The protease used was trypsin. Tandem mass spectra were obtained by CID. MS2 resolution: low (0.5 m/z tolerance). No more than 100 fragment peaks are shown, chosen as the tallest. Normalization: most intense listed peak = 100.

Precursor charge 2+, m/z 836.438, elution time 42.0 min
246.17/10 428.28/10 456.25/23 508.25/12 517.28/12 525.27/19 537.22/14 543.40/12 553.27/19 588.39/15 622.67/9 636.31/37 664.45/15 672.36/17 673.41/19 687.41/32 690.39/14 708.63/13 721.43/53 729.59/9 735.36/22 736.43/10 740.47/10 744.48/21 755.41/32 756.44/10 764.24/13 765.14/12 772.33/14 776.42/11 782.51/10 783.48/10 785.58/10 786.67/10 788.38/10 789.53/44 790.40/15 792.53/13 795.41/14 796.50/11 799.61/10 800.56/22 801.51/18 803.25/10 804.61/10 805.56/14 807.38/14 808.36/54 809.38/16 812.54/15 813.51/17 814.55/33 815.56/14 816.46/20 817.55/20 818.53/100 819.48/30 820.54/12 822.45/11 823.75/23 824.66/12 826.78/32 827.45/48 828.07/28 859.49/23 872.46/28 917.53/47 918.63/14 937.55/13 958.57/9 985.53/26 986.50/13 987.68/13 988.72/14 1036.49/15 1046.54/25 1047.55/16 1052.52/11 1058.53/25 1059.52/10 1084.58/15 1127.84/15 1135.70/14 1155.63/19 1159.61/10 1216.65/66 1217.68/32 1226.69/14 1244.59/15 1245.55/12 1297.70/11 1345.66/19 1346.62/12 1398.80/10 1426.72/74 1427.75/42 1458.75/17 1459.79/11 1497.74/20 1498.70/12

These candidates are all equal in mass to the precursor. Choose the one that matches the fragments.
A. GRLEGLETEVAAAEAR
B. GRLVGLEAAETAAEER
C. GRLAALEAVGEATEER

(A)

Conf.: 99%
Ions assigned: [(246.17, "y(2)"), (428.28, "a(4) or y(4)-H2O"), (456.25, "b(4)"), (517.28, "y(5)"), (588.39, "y(6)"), (673.41, "y(13)^2"), (687.41, "y(7)"), (755.41, "b(7)"), (756.44, "b(7) 13C"), (808.36, "y(15)^2"), (816.46, "y(8)"), (827.45, "p-H2O^2"), (917.53, "y(9)"), (918.63, "y(9) 13C"), (985.53, "b(9)"), (986.50, "b(9) 13C"), (1046.54, "y(10)"), (1047.55, "y(10) 13C"), (1084.58, "b(10)"), (1155.63, "b(11)"), (1159.61, "y(11)"), (1216.65, "y(12)"), (1217.68, "y(12) 13C"), (1226.69, "b(12)"), (1297.70, "b(13)"), (1345.66, "y(13)"), (1346.62, "y(13) 13C"), (1426.72, "b(14)"), (1427.75, "b(14) 13C"), (1458.75, "y(14)"), (1459.79, "y(14) 13C"), (1497.74, "b(15)"), (1498.70, "b(15) 13C")]